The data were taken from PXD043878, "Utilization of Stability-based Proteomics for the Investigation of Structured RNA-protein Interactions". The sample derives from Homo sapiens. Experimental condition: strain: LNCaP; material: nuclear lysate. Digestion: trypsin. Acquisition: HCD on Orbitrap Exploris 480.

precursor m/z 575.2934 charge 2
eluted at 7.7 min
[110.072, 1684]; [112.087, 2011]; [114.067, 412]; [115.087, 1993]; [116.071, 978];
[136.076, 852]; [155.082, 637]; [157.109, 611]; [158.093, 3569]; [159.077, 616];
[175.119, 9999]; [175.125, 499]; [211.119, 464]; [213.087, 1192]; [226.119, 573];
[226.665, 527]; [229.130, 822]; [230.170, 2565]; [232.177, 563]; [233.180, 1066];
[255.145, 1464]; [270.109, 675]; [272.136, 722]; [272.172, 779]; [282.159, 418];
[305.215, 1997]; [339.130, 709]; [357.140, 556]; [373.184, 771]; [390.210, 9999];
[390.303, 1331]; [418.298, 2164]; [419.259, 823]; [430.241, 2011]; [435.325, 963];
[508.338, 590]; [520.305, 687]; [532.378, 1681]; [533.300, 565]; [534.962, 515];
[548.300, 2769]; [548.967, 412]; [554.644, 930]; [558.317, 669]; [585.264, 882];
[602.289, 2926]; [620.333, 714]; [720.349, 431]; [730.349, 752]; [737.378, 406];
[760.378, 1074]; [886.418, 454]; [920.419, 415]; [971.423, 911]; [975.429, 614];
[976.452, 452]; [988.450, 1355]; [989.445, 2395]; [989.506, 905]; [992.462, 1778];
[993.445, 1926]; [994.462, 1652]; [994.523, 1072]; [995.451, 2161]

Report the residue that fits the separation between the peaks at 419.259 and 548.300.
Subtraction gives 129.041, which matches the residue mass of glutamate (E) (129.043).

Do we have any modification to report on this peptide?
Yes, the peptide bears a TMTpro tag on the N-terminus.

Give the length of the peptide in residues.
9 residues.

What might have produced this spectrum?
(+304.21)-GGEPDGSAR
Reliability: firm, 99%

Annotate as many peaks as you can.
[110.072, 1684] n/a; [112.087, 2011] R-NH3 immonium; [114.067, 412] n/a; [115.087, 1993] n/a; [116.071, 978] n/a;
[136.076, 852] n/a; [155.082, 637] n/a; [157.109, 611] y1-H2O; [158.093, 3569] y1-NH3; [159.077, 616] n/a;
[175.119, 9999] y1; [175.125, 499] n/a; [211.119, 464] n/a; [213.087, 1192] n/a; [226.119, 573] n/a;
[226.665, 527] n/a; [229.130, 822] y2-NH3; [230.170, 2565] n/a; [232.177, 563] n/a; [233.180, 1066] n/a;
[255.145, 1464] n/a; [270.109, 675] internal PDG; [272.136, 722] n/a; [272.172, 779] n/a; [282.159, 418] n/a;
[305.215, 1997] cleaved tag; [339.130, 709] n/a; [357.140, 556] internal PDGS; [373.184, 771] y4-NH3; [390.210, 9999] y4;
[390.303, 1331] n/a; [418.298, 2164] n/a; [419.259, 823] b2; [430.241, 2011] n/a; [435.325, 963] n/a;
[508.338, 590] n/a; [520.305, 687] a3; [532.378, 1681] n/a; [533.300, 565] n/a; [534.962, 515] n/a;
[548.300, 2769] b3; [548.967, 412] n/a; [554.644, 930] n/a; [558.317, 669] n/a; [585.264, 882] y6-NH3;
[602.289, 2926] y6; [620.333, 714] n/a; [720.349, 431] n/a; [730.349, 752] n/a; [737.378, 406] n/a;
[760.378, 1074] b5; [886.418, 454] b7-H2O; [920.419, 415] n/a; [971.423, 911] n/a; [975.429, 614] n/a;
[976.452, 452] n/a; [988.450, 1355] n/a; [989.445, 2395] n/a; [989.506, 905] n/a; [992.462, 1778] n/a;
[993.445, 1926] n/a; [994.462, 1652] n/a; [994.523, 1072] n/a; [995.451, 2161] n/a

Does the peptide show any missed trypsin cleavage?
None were missed.

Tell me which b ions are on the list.
b2, b3 and b5.

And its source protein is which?
La-related protein 1 (LARP1, Q6PKG0), residues 46 to 54.

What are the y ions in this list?
y1, y4 and y6.